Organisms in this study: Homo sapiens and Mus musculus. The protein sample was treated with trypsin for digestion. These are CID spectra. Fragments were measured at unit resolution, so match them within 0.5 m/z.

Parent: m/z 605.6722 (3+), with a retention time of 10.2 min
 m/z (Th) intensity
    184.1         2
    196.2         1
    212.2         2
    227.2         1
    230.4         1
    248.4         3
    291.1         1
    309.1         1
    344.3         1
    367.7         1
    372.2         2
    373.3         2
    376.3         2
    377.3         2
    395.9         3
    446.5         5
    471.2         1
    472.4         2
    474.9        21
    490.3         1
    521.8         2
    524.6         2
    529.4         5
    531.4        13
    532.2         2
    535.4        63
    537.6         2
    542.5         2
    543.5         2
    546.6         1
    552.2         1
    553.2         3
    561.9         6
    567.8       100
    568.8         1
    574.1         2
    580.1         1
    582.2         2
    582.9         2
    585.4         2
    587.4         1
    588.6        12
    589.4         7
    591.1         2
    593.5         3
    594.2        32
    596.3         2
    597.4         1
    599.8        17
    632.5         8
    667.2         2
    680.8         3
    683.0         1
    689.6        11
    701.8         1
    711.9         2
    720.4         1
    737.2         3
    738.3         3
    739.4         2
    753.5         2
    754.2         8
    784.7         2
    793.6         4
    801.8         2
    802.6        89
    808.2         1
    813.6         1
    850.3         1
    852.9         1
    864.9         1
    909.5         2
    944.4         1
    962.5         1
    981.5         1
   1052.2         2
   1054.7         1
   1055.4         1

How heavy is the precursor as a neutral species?
The m/z less the proton mass (1.00728), all multiplied by 3, is 1813.995 Da.

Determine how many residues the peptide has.
13 residues long.

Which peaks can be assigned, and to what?
| m/z | ion |
|---|---|
| 184.1 | a2+ |
| 395.9 | y3++ |
| 446.5 | y4++ |
| 474.9 | y5++ |
| 531.4 | y6++ |
| 535.4 | y11+++ |
| 567.8 | y12+++ |
| 588.6 | y7++ |
| 599.8 | precursor-H2O+++ |
| 632.5 | y8++ |
| 689.6 | y9++ |
| 737.2 | b7-NH3+ |
| 793.6 | y11-H2O++ |
| 802.6 | y11++ |

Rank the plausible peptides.
NPPENSDIGTGK[TMT6plex]K[TMT6plex] (99%)